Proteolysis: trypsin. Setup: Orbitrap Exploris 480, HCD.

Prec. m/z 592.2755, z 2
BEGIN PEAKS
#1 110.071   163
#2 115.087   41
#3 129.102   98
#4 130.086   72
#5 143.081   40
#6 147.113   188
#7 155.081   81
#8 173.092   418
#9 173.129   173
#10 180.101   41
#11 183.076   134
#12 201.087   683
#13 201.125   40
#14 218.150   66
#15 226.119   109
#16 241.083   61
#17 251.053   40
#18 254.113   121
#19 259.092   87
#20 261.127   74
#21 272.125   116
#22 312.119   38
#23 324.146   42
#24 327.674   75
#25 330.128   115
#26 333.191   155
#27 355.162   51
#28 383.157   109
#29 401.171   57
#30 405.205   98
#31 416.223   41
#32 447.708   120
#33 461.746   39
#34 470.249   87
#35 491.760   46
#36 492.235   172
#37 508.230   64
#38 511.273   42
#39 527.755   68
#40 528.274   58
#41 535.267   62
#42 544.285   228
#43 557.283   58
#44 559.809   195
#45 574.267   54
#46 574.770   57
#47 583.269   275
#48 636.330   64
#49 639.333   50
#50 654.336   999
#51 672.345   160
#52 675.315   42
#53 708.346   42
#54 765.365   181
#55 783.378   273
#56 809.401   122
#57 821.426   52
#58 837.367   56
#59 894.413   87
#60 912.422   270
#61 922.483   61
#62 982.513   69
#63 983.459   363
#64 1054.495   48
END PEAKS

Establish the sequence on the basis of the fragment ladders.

Converting the precursor at m/z 592.2755 (2+) to neutral mass gives 1182.536 Da.

For the y series, read from the C-terminus and start from water plus a proton (19.018):
y1 147.113: +128.095 = K
y2 333.191: +186.078 = W
y3 470.249: +137.058 = H
y4 557.283: +87.034 = S
y5 654.336: +97.053 = P
y6 783.378: +129.042 = E
y7 912.422: +129.044 = E
y8 983.459: +71.037 = A
y9 1054.495: +71.036 = A
Last y ion to whole peptide (MH+): 129.05 = E

We read the b series from the N-terminus, starting from a proton (1.007):
b2 201.087: +200.080 = a gap that fits A + E (order open)
b3 272.125: +71.038 = A
b4 401.171: +129.046 = E

The peptide assignment is EAAEEPSHWK, for which the calculated mass is 1182.531 Da.

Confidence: secure, 99%
Assigned peaks: 654.336 is y5 | 201.087 is b2 | 173.092 is a2 | 983.459 is y8 | 583.269 is p-H2O^2+ | 783.378 is y6 | 912.422 is y7 | 147.113 is y1 | 765.365 is y6-H2O | 492.235 is y8^2+ | 110.071 is Imm-H | 333.191 is y2 | 183.076 is b2-H2O | 254.113 is b3-H2O | 447.708 is y7-H2O^2+ | 272.125 is b3 | 330.128 is int AEE | 383.157 is b4-H2O | 129.102 is y1-H2O | 259.092 is int EE | 470.249 is y3 | 894.413 is y7-H2O | 327.674 is y5^2+ | 130.086 is y1-NH3 | 527.755 is y9^2+ | 508.230 is int PSHW | 636.330 is y5-H2O | 241.083 is int EE-H2O | 557.283 is y4 | 401.171 is b4 | 1054.495 is y9 | 324.146 is int HW | 115.087 is int AA-CO | 143.081 is int AA | 312.119 is int AEE-H2O